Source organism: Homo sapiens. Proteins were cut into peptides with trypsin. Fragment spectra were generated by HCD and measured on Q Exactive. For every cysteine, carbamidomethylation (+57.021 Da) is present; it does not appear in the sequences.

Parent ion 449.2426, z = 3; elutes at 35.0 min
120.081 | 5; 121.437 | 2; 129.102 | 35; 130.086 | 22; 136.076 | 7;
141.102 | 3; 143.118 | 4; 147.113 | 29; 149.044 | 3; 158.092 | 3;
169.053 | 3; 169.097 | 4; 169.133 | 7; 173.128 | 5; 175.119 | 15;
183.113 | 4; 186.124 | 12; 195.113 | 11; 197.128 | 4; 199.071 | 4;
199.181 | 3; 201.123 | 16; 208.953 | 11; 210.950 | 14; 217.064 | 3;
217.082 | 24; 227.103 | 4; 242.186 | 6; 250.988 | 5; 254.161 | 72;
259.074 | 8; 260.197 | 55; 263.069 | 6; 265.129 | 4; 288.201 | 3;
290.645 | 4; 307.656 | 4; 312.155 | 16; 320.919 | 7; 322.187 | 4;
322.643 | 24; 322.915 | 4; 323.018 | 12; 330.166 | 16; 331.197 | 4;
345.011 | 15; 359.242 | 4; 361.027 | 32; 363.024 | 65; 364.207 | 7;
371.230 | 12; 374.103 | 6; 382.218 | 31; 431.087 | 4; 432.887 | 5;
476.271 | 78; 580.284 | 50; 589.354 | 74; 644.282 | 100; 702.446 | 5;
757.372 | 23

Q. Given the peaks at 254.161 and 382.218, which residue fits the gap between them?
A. They sit 128.057 apart, and that matches glutamine (Q) (residue mass 128.059).

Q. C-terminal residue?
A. Lysine, symbol K.

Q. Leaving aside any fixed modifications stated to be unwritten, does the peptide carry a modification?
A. Yes, the peptide bears oxidation on M4.

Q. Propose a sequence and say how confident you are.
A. RPQM[Oxidation]DLISELK (99%)

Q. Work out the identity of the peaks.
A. [(129.102, "y1-H2O"), (130.086, "y1-NH3"), (147.113, "y1"), (173.128, "int IS-CO"), (183.113, "int IS-H2O"), (199.071, "int SE-H2O"), (201.123, "int IS"), (217.082, "int SE"), (242.186, "y2-H2O"), (254.161, "b2"), (260.197, "y2"), (263.069, "int M[Oxidation]D"), (265.129, "b4(2+)"), (312.155, "int ISE-H2O"), (322.643, "b5(2+)"), (330.166, "int ISE"), (364.207, "b3-H2O"), (371.230, "y3-H2O"), (382.218, "b3"), (476.271, "y4"), (580.284, "b5-CH4SO"), (589.354, "y5"), (644.282, "b5"), (702.446, "y6"), (757.372, "b6")]